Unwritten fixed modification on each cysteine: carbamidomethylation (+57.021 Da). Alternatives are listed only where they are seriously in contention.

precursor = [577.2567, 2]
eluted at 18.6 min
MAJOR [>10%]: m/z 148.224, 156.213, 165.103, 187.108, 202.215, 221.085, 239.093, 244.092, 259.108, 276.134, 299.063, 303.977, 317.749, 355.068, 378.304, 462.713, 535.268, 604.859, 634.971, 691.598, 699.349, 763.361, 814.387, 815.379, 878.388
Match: FQDGGNNVM(+15.99)R
Reliability: strong
Modified residues: oxidation on M9; Elemental formula: C46H72N16O17S; Precursor mass error: +0.6 ppm; Explained intensity: 27%; Bonds covered: 3 of 9; Source protein: Inositol 1,4,5-trisphosphate-gated calcium channel ITPR2 (ITPR2, Q8WN96); Position in protein: 910-919; Residues whose order the peaks leave open: F1-Q2, G4-N6, N7-R10
Matched peaks:
- y4, 535.268
- y7, 763.361
- y8, 878.388
- b2, 276.134
- y7-CH4SO, 699.349
- b2-NH3, 259.108

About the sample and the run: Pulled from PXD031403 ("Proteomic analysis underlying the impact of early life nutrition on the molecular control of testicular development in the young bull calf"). The sample was prepared from Bos taurus. Experimental condition: material: testes parenchyma. Digested with trypsin. For these measurements the instrument was Q Exactive and fragmentation was done by HCD.